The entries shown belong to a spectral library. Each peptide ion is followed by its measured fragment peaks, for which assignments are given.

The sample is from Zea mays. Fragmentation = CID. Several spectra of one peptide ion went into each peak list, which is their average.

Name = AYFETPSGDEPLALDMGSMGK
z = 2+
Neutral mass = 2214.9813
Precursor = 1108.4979
Peak	Ion m/z	I (%)	ion
1	328.190	10
2	432.194	12
3	440.182	20	YFE internal
4	442.212	13
5	458.178	18
6	484.270	10
7	511.221	31	b4
8	512.214	10
9	541.227	11	YFET internal
10	566.246	25
11	568.233	14
12	569.236	15
13	580.305	9
14	584.261	26	a5
15	585.274	16	a5 isotope
16	586.266	15
17	594.246	34	b5-H2O
18	596.253	12
19	610.266	24	y6
20	611.257	17
21	612.254	100	b5
22	651.278	14
23	725.281	23	y7
24	755.835	9
25	767.346	14
26	777.357	14
27	802.857	35	y16^2+
28	803.359	41	y16^2+ isotope
29	803.859	65	y16^2+ 2nd isotope
30	816.376	12
31	838.366	32	y8
32	851.367	17
33	853.379	36	b8
34	853.894	20
35	896.279	9
36	909.409	20	y9
37	910.397	17	y9 isotope
38	918.410	10
39	950.365	10	b9-H2O
40	982.437	12	y19-H2O^2+
41	985.456	13
42	991.932	15
43	1012.587	10
44	1022.486	9	y10
45	1070.034	22
46	1073.045	14
47	1085.494	11
48	1089.510	11
49	1090.974	26
50	1097.427	14	b10
51	1098.514	14
52	1099.435	14
53	1099.989	30	parent-NH3^2+
54	1100.469	10
55	1101.488	24	y11-H2O
56	1110.382	11
57	1111.017	49
58	1111.266	10
59	1119.542	27	y11
60	1120.549	32	y11 isotope
61	1242.256	11
62	1248.565	12	y12
63	1394.311	11
64	1604.735	17	y16
Estimated probability: 99%